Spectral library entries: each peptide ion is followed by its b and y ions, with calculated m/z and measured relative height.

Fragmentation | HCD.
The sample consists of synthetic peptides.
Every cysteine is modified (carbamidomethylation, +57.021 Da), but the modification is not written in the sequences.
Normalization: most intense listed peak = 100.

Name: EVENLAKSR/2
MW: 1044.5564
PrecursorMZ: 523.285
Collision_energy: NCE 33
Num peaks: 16
175.119 11 y1
229.118 27 b2
262.151 27 y2
287.687 2 y5²⁺
344.709 16 y6²⁺
358.161 5 b3
390.246 28 y3
409.230 31 y7²⁺
458.764 18 y8²⁺
461.283 86 y4
472.204 5 b4
574.367 37 y5
585.288 4 b5
688.410 60 y6
817.453 100 y7
916.521 3 y8

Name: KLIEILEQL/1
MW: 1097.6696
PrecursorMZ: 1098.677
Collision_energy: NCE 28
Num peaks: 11
260.160 7 y2
355.270 17 b3
389.203 3 y3
484.313 32 b4
502.287 6 y4
597.397 87 b5
615.371 6 y5
710.481 87 b6
744.414 6 y6
839.524 100 b7
967.582 96 b8

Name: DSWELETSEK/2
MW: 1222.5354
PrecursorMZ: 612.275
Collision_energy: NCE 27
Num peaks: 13
147.113 10 y1
203.066 11 b2
276.155 5 y2
363.187 14 y3
389.146 12 b3
464.235 21 y4
511.245 35 y8²⁺
518.188 16 b4
593.278 38 y5
631.272 4 b5
706.362 86 y6
835.404 100 y7
1021.484 32 y8

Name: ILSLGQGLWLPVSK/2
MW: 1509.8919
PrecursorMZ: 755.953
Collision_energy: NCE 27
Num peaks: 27
147.113 3 y1
227.175 31 b2
234.145 16 y2
314.207 24 b3
333.213 3 y3
427.292 2 b4
430.266 100 y4
484.313 3 b5
514.300 1 y9²⁺
542.811 2 y10²⁺
543.350 22 y5
599.353 4 y11²⁺
612.372 4 b6
642.869 8 y12²⁺
669.393 3 b7
699.411 4 y13²⁺
729.429 22 y6
782.477 3 b8
842.513 6 y7
899.535 29 y8
968.556 6 b9
1027.594 10 y9
1081.641 7 b10
1084.615 42 y10
1197.699 10 y11
1284.731 32 y12
1397.815 1 y13

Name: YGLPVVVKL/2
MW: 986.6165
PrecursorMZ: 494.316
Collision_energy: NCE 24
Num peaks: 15
132.102 2 y1
221.092 31 b2
260.197 13 y2
327.731 39 y6²⁺
334.176 24 b3
359.265 5 y3
384.273 13 y7²⁺
458.334 5 y4
530.297 2 b5
557.402 4 y5
629.366 4 b6
654.455 100 y6
728.434 6 b7
767.539 7 y7
824.560 15 y8

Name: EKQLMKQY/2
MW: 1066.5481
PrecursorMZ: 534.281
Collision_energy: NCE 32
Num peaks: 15
182.081 70 y1
258.145 36 b2
310.140 59 y2
379.715 16 b6²⁺
386.203 70 b3
438.235 100 y3
443.744 32 b7²⁺
469.760 41 y7²⁺
499.287 20 b4
569.275 66 y4
630.328 34 b5
682.359 55 y5
758.423 34 b6
810.418 50 y6
886.482 20 b7

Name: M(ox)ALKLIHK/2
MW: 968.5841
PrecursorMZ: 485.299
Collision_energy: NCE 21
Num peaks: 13
147.113 91 y1
219.080 42 b2
284.172 39 y2
332.164 37 b3
397.256 11 y3
412.247 64 b7²⁺
510.340 26 y4
573.343 10 b5
638.435 42 y5
686.427 47 b6
751.519 43 y6
822.556 7 y7
823.486 100 b7

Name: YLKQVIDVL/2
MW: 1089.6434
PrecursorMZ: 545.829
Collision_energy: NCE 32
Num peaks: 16
132.102 47 y1
231.170 29 y2
277.155 15 b2
316.692 3 b5²⁺
346.197 1 y3
373.234 1 b6²⁺
405.250 7 b3
430.747 24 b7²⁺
459.281 1 y4
533.308 30 b4
632.377 50 b5
745.461 17 b6
814.503 15 y7
860.488 100 b7
927.587 2 y8
959.556 9 b8